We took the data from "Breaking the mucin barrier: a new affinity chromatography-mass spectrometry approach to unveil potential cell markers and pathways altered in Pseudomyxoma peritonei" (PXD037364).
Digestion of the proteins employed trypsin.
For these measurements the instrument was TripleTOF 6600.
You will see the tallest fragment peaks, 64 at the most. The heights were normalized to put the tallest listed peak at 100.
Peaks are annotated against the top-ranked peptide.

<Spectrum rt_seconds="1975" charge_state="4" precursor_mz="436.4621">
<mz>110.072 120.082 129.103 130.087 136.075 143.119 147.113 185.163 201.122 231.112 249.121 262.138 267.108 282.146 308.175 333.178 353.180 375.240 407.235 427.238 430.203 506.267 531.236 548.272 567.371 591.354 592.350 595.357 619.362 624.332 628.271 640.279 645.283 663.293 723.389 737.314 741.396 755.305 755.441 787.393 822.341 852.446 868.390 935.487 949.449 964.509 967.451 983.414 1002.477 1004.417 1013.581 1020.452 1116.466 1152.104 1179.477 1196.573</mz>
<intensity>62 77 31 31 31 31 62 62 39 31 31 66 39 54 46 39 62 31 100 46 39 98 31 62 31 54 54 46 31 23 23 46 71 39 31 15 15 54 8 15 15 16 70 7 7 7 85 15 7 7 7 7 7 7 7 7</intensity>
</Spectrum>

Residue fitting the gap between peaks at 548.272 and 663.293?
A difference of 115.021 is observed; it matches aspartate (D), residue mass 115.027.

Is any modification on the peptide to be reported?
No.

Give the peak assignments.
967.451 → b8
645.283 → y6-18
262.138 → y2
548.272 → y5
147.113 → y1
185.163 → a2
110.072 → immonium H
592.350 → b5
333.178 → y3
663.293 → y6
129.103 → y1-18
130.087 → y1-17
531.236 → y5-17
723.389 → b6
949.449 → b8-18
1020.452 → y9

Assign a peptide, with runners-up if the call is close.
VIEHIMEDLDTNADK, probability 99%

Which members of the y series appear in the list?
y1, y2, y3, y5, y6 and y9.

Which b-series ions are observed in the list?
b5, b6 and b8.